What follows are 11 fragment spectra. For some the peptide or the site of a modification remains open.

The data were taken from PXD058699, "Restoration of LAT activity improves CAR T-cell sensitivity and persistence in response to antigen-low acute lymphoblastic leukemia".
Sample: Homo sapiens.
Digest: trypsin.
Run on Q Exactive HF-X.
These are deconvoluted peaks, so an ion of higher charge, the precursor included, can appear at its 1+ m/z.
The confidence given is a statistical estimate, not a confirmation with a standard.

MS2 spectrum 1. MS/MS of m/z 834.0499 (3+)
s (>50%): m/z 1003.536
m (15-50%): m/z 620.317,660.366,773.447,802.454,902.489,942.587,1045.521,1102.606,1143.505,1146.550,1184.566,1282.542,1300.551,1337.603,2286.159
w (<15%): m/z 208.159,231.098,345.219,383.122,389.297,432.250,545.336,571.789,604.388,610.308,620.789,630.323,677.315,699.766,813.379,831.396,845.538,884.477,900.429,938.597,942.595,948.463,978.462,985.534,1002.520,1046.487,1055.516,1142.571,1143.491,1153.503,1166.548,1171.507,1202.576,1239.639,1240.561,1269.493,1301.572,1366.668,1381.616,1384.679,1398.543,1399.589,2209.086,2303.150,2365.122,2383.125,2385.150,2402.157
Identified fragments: y9 at 1003.536 | y7 at 773.447 | y8 at 902.489 | y6 at 660.366 | y10 at 1102.606 | b7-H3PO4 at 802.454 | b11-H3PO4 at 1300.551 | y4 at 432.250 | y5 at 545.336 | y8-H2O at 884.477 | y3 at 345.219 | b10-H3PO4 at 1171.507 | b5 at 604.388 | b7 at 900.429 | TE internal at 231.098 | b10 at 1269.493 | y9-H2O at 985.534 | b11 at 1398.543 | b3 at 389.297 | y2 at 208.159 | b11 2+ at 699.766
Peptide call: LLR[Label:13C(6)]SQS[Phospho]ES[Phospho]SDEVTELDLSHGK[Label:2H(4)]
Estimated confidence: 0.55
Could also be: LLR[Label:13C(6)]SQS[Phospho]ESS[Phospho]DEVTELDLSHGK[Label:2H(4)] (0.35)
Same sequence; the site is what is uncertain.
Protein's organism: Homo sapiens; Observed mass: 2499.128 Da

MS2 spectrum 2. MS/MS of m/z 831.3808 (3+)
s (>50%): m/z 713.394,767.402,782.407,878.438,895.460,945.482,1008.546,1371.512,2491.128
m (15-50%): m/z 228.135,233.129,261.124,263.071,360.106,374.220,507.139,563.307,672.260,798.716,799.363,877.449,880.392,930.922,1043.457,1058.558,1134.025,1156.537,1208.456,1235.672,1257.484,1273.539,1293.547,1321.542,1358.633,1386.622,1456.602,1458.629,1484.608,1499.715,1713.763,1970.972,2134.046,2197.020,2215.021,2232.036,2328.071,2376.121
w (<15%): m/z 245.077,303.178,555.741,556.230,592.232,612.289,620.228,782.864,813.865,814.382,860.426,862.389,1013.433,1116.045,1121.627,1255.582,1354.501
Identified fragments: y7 at 767.402 | y9 at 1008.546 | b10 at 1371.512 | y8-NH3 at 878.438 | y8 at 895.460 | y18 at 2232.036 | y18-H3PO4 at 2134.046 | b10-H3PO4 at 1273.539 | b11 at 1484.608 | a11 at 1456.602 | a2 at 233.129 | y17-H3PO4 at 1970.972 | b2 at 261.124 | b12-H3PO4 at 1499.715 | b11-H3PO4 at 1386.622 | y5 at 563.307 | p-H3PO4 3+ at 798.716 | y8-H2O at 877.449 | b9 at 1257.484 | y19-NH3 2+ at 1156.537 | NI internal at 228.135 | y18-NH3 at 2215.021 | y11 at 1235.672 | y19-H3PO4 2+ at 1116.045 | b9-H2O 2+ at 620.228 | b13-H3PO4 2+ at 814.382 | b10-NH3 at 1354.501 | y10 at 1121.627
Peptide call: YPYS[Phospho]C[Carbamidomethyl]R[Label:13C(6)]SQENILQGFSTSHK[Label:2H(4)]
Estimated confidence: 0.45
Could also be: YPYSC[Carbamidomethyl]R[Label:13C(6)]S[Phospho]QENILQGFSTSHK[Label:2H(4)] (0.45)
Same sequence; the site is what is uncertain.
Protein's organism: Homo sapiens; Observed mass: 2491.121 Da

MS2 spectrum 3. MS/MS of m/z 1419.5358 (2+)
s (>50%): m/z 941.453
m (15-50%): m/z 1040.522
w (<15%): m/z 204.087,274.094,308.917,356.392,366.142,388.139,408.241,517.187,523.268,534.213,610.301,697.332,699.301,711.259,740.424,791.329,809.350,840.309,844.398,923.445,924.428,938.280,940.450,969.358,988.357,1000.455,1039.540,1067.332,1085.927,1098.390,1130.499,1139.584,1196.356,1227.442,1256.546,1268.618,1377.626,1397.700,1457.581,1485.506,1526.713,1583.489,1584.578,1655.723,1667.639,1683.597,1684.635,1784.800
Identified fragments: y8 at 941.453 | y9 at 1040.522 | y6 at 697.332 | y10 at 1139.584 | y5 at 610.301 | y11 at 1268.618 | y8-H2O at 923.445 | y8-NH3 at 924.428 | y15 at 1784.800 | y4 at 523.268 | y13 at 1526.713 | y7 at 844.398 | b6-H3PO4 at 517.187 | y3 at 408.241 | EEE internal at 388.139
Peptide call: SS[Phospho]TSGDT[Phospho]EEEEEEEVVPFSSDEQK[Label:2H(4)]
Estimated confidence: 0.25
Could also be: S[Phospho]STSGDT[Phospho]EEEEEEEVVPFSSDEQK[Label:2H(4)] (0.20); SSTS[Phospho]GDT[Phospho]EEEEEEEVVPFSSDEQK[Label:2H(4)] (0.20); SST[Phospho]SGDT[Phospho]EEEEEEEVVPFSSDEQK[Label:2H(4)] (0.15); anything else (0.20)
Same sequence; the site is what is uncertain.
Observed mass: 2837.057 Da

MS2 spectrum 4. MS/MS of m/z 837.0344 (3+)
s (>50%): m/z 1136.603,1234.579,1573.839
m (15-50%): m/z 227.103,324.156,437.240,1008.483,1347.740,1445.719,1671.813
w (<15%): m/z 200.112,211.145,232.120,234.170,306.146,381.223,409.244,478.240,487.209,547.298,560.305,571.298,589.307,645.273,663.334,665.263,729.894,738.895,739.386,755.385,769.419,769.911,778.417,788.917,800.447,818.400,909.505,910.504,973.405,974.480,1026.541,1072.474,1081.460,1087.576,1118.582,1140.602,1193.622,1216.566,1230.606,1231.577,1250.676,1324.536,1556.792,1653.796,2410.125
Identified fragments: y11 at 1324.536 | b8 at 973.405 | y9 at 1081.460 | b9 at 1072.474 | b8 2+ at 487.209 | b10-H3PO4 at 1087.576
Peptide call: T[Phospho]VETR[Label:13C(6)]DGQVINETSQHHDDLE
Estimated confidence: 0.45
Could also be: TVET[Phospho]R[Label:13C(6)]DGQVINETSQHHDDLE (0.10); anything else (0.45)
Same sequence; the site is what is uncertain.
Observed mass: 2508.081 Da

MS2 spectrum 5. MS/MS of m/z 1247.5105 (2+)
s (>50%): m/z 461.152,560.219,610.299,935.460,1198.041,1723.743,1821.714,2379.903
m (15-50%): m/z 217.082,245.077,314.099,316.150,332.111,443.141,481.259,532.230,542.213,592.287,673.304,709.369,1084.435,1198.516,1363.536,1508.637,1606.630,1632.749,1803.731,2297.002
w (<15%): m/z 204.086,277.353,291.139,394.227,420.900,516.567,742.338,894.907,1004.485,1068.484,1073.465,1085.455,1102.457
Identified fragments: b5 at 560.219 | y15 at 1821.714 | y5 at 610.299 | y8 at 935.460 | b4 at 461.152 | y15-H3PO4 at 1723.743 | y4 at 481.259 | b4-H2O at 443.141 | y13 at 1606.630 | b5-H2O at 542.213 | SEV internal at 316.150 | b2 at 245.077 | y11 at 1363.536 | y13-H3PO4 at 1508.637 | b3 at 332.111 | y9-H2O at 1084.435 | y6 at 709.369 | b3-H2O at 314.099 | a2 at 217.082 | b6 at 673.304 | y15-H2O at 1803.731 | p-H3PO4 2+ at 1198.516 | y5-H2O at 592.287 | y9-H3PO4 at 1004.485 | y9 at 1102.457 | b7-H2O at 742.338 | y3 at 394.227
Peptide call: DESEVISQNETC[Carbamidomethyl]S[Phospho]PEVESNEK[Label:2H(4)]
Estimated confidence: 0.99
Mods: carbamidomethylation on C12, phosphorylation on S13 and a SILAC label on K21; Calculated mass: 2493.0040 Da; Precursor mass error: +1.0 ppm; Explained intensity: 75%; Protein's organism: Homo sapiens; Observed mass: 2493.006 Da; Stretches of unproven order: D1-E2, S7-Q8, N9-E10, T11-C12, P14-E15, N19-K21

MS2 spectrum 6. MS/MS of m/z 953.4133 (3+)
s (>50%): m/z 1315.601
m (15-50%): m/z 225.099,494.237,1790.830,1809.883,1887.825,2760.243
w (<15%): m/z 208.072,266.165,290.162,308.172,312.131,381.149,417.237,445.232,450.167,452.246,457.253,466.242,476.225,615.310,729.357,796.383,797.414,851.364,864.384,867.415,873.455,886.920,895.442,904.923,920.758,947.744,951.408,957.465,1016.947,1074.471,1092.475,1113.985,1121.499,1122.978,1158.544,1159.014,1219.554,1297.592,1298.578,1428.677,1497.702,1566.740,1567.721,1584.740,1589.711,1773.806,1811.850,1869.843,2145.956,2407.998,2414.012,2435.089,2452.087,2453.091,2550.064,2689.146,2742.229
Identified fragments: y21-H3PO4 at 2453.091 | y20 at 2414.012 | b3 at 308.172 | p-H3PO4 3+ at 920.758 | y12-NH3 at 1566.740 | y18 at 2145.956 | a4 at 417.237 | y2 at 266.165 | y3 at 452.246 | p-NH3 3+ at 947.744 | y15-NH3 at 1811.850 | y7 at 957.465 | b3-H2O at 290.162 | y4 at 615.310 | b4 at 445.232 | y5 at 729.357 | b15-H3PO4 at 1589.711
Peptide call: IGHHS[Phospho]TSDDSSAYR[Label:13C(6)]SVDEVNYWDK[Label:2H(4)]
Estimated confidence: 0.25
Could also be: IGHHSTS[Phospho]DDSSAYR[Label:13C(6)]SVDEVNYWDK[Label:2H(4)] (0.15); IGHHSTSDDSSAYR[Label:13C(6)]S[Phospho]VDEVNYWDK[Label:2H(4)] (0.10); IGHHST[Phospho]SDDSSAYR[Label:13C(6)]SVDEVNYWDK[Label:2H(4)] (0.10); anything else (0.40)
Same sequence; the site is what is uncertain.
Observed mass: 2857.218 Da

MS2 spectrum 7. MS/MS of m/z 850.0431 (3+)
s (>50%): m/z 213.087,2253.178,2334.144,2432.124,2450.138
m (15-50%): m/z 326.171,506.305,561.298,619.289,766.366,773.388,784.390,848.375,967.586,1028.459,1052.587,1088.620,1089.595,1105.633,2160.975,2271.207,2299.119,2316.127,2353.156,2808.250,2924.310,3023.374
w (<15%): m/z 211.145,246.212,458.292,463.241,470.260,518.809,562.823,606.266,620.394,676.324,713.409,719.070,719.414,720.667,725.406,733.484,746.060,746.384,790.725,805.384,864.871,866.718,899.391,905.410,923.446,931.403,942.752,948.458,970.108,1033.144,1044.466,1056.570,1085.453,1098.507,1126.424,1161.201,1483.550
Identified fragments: y8 at 967.586 | b9-H3PO4 at 1028.459 | b7-H3PO4 at 766.366 | b6-H3PO4 at 619.289 | y5 at 620.394 | y6 at 733.484 | b4 at 463.241 | y9-H3PO4 2+ at 518.809 | b13-H3PO4 at 1483.550 | b9 at 1126.424 | y2-H2O at 246.212
Peptide call: R[Label:13C(6)]DANSS[Phospho]FFDNSSS[Phospho]PHLLDQLK[Label:2H(4)]
Estimated confidence: 0.45
Could also be: R[Label:13C(6)]DANS[Phospho]SFFDNSSS[Phospho]PHLLDQLK[Label:2H(4)] (0.40); anything else (0.15)
Same sequence; the site is what is uncertain.
Protein's organism: Homo sapiens; Observed mass: 2547.107 Da

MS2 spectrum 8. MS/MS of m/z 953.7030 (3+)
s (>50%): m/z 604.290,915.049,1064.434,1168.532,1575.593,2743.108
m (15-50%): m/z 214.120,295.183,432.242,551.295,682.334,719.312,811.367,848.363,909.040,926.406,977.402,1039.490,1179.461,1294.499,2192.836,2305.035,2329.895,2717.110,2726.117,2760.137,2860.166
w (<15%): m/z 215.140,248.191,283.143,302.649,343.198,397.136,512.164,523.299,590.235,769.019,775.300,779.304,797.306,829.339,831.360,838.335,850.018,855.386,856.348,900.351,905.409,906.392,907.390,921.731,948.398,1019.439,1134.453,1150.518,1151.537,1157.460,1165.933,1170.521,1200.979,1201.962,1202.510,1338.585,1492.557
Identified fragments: b10 at 1168.532 | y9 at 1064.434 | y5 at 604.290 | b8 at 926.406 | y7 at 848.363 | y3 at 432.242 | b9 at 1039.490 | y6 at 719.312 | y10 at 1179.461 | b5 at 551.295 | y11 at 1294.499 | y8 at 977.402 | b6 at 682.334 | b21-H3PO4 at 2329.895 | y2 at 295.183 | y14-H3PO4 2+ at 797.306 | y10 2+ at 590.235 | a5 at 523.299 | b3 at 343.198 | b2 at 215.140 | y5 2+ at 302.649 | y13-H3PO4 at 1492.557 | b10-H2O at 1150.518
Peptide call: TLQAHMEDLETS[Phospho]EDDSEEDGDHNR[Label:13C(6)]
Estimated confidence: 0.90
Could also be: TLQAHMEDLET[Phospho]SEDDSEEDGDHNR[Label:13C(6)] (0.10)
Same sequence; the site is what is uncertain.
Mods: phosphorylation on S12 and a heavy SILAC label on R24; Calculated mass: 2858.0917 Da; Precursor mass error: -1.6 ppm; Explained intensity: 46%; Protein's organism: Homo sapiens; Observed mass: 2858.087 Da; Stretches of unproven order: T1-L2, A4-H5, E7-D8, T11-E13, G20-D21, N23-R24

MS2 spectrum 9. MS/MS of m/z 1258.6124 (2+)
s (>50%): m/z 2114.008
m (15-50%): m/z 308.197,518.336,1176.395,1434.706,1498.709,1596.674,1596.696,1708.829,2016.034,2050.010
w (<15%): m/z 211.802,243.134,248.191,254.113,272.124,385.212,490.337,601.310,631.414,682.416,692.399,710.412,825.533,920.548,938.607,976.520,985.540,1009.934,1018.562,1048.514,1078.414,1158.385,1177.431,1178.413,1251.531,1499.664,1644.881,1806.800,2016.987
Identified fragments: y19 at 2114.008 | y19-CH4SO at 2050.010 | y19-H3PO4 at 2016.034 | PPLPL internal at 518.336 | LPP internal at 308.197 | y14-H3PO4 at 1498.709 | y16-H3PO4 at 1708.829 | y14 at 1596.674 | y10 at 1176.395 | b7 at 710.412 | y10-H3PO4 at 1078.414 | b3-H2O at 272.124 | b9 at 920.548 | y2 at 248.191 | y16 at 1806.800 | b7-H2O at 692.399 | a7 at 682.416 | b4-H2O at 385.212 | y18 at 2016.987 | y19-H2O 2+ at 1048.514 | PLPPLL internal at 631.414 | y10-H2O at 1158.385
Peptide call: TSTLPPLPLPPLLPGDDDM[Oxidation]DS[Phospho]PK[Label:2H(4)]
Estimated confidence: 0.90
Mods: oxidation on M19, phosphorylation on S21 and a SILAC label on K23; Calculated mass: 2515.2107 Da; Precursor mass error: -0.2 ppm; Explained intensity: 77%; Protein's organism: Homo sapiens; Observed mass: 2515.210 Da; Stretches of unproven order: T1-L4, P6-L7, P8-L9, P10-L13, P14-S21, P22-K23

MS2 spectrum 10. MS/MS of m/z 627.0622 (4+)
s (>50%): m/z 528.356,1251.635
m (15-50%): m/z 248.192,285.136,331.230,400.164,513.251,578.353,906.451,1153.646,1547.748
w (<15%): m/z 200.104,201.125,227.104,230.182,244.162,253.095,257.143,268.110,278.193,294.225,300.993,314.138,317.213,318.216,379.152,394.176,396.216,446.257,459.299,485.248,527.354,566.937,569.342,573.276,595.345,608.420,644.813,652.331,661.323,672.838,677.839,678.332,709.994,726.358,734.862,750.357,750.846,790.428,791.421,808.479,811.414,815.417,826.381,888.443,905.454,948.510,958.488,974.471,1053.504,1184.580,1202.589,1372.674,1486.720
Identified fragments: b2 at 285.136 | y2 at 248.192 | b4 at 513.251 | b3 at 400.164 | y7 at 906.451 | y13 at 1547.748 | y3-H3PO4 at 331.230 | y6 at 791.421 | b12 at 1372.674 | b13 at 1486.720 | PSEK[Label:2H(4)] internal at 446.257 | PSE internal at 314.138 | y2-H2O at 230.182 | y11 2+ at 661.323 | b7 at 826.381 | y7-H2O at 888.443 | a2 at 257.143 | b12-NH3 2+ at 678.332 | b10 at 1184.580 | y7-H3PO4 at 808.479 | b8 at 958.488 | y6 2+ at 396.216 | b12-H2O 2+ at 677.839 | y11-H2O 2+ at 652.331 | b13-H2O 2+ at 734.862
Peptide call: FHDLPSEK[Label:2H(4)]PESTNIDTEK[Label:2H(4)]T[Phospho]PK[Label:2H(4)]
Estimated confidence: 0.95
Mods: a SILAC label on K8, a SILAC label on K18, phosphorylation on T19 and a SILAC label on K21; Calculated mass: 2504.2225 Da; Precursor mass error: -1.1 ppm; Explained intensity: 41%; Protein's organism: Homo sapiens; Observed mass: 2504.220 Da; Stretches of unproven order: F1-H2, P5-E7, P9-E10, S11-T12, T16-T19, P20-K21

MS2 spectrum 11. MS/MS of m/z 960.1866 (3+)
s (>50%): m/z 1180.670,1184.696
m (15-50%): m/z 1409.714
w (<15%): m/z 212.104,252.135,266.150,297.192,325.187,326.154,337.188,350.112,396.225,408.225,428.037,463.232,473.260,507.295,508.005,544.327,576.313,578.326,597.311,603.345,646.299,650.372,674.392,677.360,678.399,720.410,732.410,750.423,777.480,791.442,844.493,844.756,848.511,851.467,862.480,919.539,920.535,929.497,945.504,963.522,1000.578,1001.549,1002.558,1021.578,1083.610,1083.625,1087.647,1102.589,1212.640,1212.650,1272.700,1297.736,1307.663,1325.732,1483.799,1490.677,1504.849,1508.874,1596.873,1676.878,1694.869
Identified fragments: y14 at 1184.696 | b10 at 1021.578 | b9 at 920.535 | b17-H3PO4 at 1596.873 | b13-H3PO4 at 1272.700 | y13 at 1087.647 | b6 at 597.311 | PPM internal at 326.154 | PPAAA internal at 408.225 | PGG internal at 212.104 | y10 at 848.511 | PGGL internal at 325.187 | y13 2+ at 544.327 | PPAA internal at 337.188 | PAT[Phospho] internal at 350.112 | PPAAAV internal at 507.295 | PPA internal at 266.150 | b17 at 1694.869 | b16-H3PO4 at 1483.799 | b17-H2O at 1676.878 | y9 at 777.480 | y18 at 1508.874 | y21 2+ at 929.497
Peptide call: AVTPPMPLLTPAT[Phospho]PGGLPPAAAVAAAAATAK[Label:2H(4)]
Estimated confidence: 0.90
Mods: phosphorylation on T13 and a SILAC label on K31; Calculated mass: 2877.5377 Da; Precursor mass error: +0.1 ppm; Explained intensity: 42%; Protein's organism: Homo sapiens; Observed mass: 2877.538 Da; Stretches of unproven order: A1-M6, P7-L9, P11-T13, P14-L17, P19-A21, V23-K31